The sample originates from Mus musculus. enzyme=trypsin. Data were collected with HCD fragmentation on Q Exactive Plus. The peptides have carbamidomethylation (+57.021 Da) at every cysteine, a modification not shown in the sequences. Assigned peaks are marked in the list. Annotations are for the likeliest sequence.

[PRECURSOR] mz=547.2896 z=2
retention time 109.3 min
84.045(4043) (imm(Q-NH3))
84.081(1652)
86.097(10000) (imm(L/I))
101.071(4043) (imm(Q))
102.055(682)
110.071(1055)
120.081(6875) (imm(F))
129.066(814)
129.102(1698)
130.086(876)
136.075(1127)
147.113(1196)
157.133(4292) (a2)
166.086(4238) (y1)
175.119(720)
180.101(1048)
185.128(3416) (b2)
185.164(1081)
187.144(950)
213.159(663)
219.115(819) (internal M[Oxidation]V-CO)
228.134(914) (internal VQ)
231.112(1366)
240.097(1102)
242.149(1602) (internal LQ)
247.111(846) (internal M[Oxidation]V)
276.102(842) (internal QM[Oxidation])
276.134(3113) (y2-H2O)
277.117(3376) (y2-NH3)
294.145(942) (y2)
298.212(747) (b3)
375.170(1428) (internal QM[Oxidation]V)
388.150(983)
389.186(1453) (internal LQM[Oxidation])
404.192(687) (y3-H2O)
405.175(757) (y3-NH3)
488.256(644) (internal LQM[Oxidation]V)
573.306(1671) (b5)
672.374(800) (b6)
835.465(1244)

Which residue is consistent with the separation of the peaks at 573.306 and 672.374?
The gap comes to 99.068. The residue that fits is valine (V), residue mass 99.068.

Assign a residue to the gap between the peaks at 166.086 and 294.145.
Measured gap 128.059 versus residue mass 128.059: a match to glutamine (Q).

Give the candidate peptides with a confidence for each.
ALLQM[Oxidation]VQQF (very high, 99%)

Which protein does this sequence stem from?
Dynamin-1 (Dnm1, P39053), residues 328 to 336; number of other genes with the same peptide: 2.